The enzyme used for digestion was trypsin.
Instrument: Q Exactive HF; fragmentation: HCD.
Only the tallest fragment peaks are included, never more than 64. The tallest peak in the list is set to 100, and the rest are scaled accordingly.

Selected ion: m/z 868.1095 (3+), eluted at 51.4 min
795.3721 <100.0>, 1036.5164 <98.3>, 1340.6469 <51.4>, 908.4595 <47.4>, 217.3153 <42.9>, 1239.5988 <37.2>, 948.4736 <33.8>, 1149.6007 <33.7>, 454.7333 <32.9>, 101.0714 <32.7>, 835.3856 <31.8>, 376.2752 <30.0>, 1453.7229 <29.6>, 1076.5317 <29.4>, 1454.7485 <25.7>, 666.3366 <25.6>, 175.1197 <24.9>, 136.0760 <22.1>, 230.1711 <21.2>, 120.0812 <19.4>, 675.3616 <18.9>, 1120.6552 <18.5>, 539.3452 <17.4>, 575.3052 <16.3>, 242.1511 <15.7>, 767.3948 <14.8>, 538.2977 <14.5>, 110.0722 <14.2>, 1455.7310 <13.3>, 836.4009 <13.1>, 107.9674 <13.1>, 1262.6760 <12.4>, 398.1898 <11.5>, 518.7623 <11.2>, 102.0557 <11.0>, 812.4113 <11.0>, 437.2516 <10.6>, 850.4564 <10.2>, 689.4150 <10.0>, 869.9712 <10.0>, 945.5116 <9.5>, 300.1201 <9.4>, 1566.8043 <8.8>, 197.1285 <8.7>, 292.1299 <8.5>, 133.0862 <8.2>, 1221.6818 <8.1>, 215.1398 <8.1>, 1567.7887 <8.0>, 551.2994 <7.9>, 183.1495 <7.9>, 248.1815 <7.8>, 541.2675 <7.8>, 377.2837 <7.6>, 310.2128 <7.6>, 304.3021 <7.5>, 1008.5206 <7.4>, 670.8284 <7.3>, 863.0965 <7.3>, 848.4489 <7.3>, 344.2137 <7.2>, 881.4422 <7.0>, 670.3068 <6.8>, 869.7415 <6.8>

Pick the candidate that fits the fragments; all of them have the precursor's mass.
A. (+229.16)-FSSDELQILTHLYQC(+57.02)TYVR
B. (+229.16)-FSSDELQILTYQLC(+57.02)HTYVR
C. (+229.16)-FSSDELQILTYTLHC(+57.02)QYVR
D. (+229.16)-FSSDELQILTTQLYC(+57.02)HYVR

Chosen: B ((+229.16)-FSSDELQILTYQLC(+57.02)HTYVR).

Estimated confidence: 0.99
Peaks accounted for: 795.3721 (b5); 1036.5164 (b7); 1340.6469 (y10); 908.4595 (b6); 1239.5988 (y9); 948.4736 (y7); 1149.6007 (b8); 101.0714 (Q immonium); 835.3856 (y6); 1453.7229 (y11); 1076.5317 (y8); 666.3366 (b4); 175.1197 (y1); 136.0760 (Y immonium); 230.1711 (intact tag); 120.0812 (F immonium); 675.3616 (y5); 242.1511 (int LQ); 538.2977 (y4); 110.0722 (H immonium); 1262.6760 (b9); 102.0557 (E immonium); 437.2516 (y3); 1566.8043 (y12); 197.1285 (int LT-H2O); 292.1299 (int YQ); 215.1398 (int LT); 551.2994 (b3); 1008.5206 (a7); 670.8284 (y10 2+)